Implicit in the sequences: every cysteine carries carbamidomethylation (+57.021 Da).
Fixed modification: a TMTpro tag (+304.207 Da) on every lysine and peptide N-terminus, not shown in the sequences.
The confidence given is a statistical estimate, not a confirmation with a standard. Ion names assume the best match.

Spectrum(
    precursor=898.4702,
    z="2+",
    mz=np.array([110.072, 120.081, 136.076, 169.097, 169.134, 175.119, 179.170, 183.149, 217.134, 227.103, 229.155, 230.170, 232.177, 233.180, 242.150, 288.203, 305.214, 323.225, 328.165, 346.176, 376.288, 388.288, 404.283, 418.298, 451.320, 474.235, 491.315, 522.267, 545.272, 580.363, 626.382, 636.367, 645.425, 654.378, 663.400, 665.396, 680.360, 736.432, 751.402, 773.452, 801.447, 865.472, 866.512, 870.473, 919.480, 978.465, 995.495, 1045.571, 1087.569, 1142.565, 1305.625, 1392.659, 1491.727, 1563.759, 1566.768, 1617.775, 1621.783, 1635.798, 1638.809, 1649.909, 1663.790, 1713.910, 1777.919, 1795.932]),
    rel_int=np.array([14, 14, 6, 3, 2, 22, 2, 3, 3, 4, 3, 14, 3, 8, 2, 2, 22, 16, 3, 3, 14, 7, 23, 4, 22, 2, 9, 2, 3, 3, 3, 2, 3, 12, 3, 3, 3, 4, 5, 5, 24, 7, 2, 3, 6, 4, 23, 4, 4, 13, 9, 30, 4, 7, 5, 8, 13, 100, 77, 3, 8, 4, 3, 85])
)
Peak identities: y1 +R 175.119, y4 +AFE 522.267, y8 995.495, y9 +F 1142.565, y10 +Y 1305.625, y11 +S 1392.659, b1 +V 404.283, b2 +S 491.315, b3 +Y 654.378, b4 +F 801.447, b6 +PF 1045.571, y8-NH3 978.465, b3-H2O 636.367, a1 376.288, a3 626.382, a4 773.452, prec 1795.932, PFT-H2O internal 328.165, PFT internal 346.176, PFTQ internal 474.235, PFTQA internal 545.272, imm. F 120.081, imm. Y 136.076, tag ion 305.214
Hits:
- VSYFPFTQAFER - confident, 99%
Mods: only the fixed ones | Monoisotopic mass: 1794.9266 Da | Share of listed intensity explained: 46% | Bond coverage: 7 of 11 | Protein: Selenoprotein N (SELENON, A0A9F2RAS7) | Protein positions: 341-352 | Species: Python bivittatus | Precursor neutral mass: 1794.926 Da | Order taken from the database: P5-F6, T7-Q8, A9-E11

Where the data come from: In terms of species, the sample is from Python bivittatus. Recorded for this sample: material: heart ventricle tissue; mixed: pooled feeding timepoints (TMT multiplex). The protease used was trypsin. The instrument was Q Exactive HF-X. Note that fragments of known charge are reported as if singly charged.